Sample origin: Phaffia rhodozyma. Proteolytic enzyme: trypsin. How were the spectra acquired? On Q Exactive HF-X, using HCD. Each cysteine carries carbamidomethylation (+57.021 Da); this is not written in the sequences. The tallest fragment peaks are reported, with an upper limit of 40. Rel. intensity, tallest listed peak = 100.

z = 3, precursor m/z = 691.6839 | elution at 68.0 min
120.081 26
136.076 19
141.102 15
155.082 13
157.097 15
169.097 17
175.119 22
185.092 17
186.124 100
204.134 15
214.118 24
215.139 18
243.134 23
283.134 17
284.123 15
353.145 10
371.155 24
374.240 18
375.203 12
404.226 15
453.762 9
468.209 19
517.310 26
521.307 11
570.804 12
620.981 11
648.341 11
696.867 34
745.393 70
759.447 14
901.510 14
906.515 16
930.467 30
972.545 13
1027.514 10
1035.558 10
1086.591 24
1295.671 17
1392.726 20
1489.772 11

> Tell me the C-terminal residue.
That is arginine (R).

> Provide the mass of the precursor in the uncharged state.
In daltons, 2072.030, from (m/z − 1.00728) × 3.

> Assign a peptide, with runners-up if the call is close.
{"NVPGESPPPYEFK(gg)ITQR": "99%"}

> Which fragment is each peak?
120.08 is imm(F), 136.08 is imm(Y), 155.08 is internal PG, 157.10 is internal SP-CO, 175.12 is y1, 185.09 is internal SP, 186.12 is a2, 214.12 is b2, 215.14 is internal IT, 284.12 is internal PGE, 371.16 is internal PGES, 404.23 is y3, 453.76 is y6(2+), 468.21 is internal PGESP, 517.31 is y4, 648.34 is y9(2+), 696.87 is y10(2+), 745.39 is y11(2+), 759.45 is y5, 906.52 is y6, 930.47 is y15(2+), 1035.56 is y7, 1295.67 is y9, 1392.73 is y10, 1489.77 is y11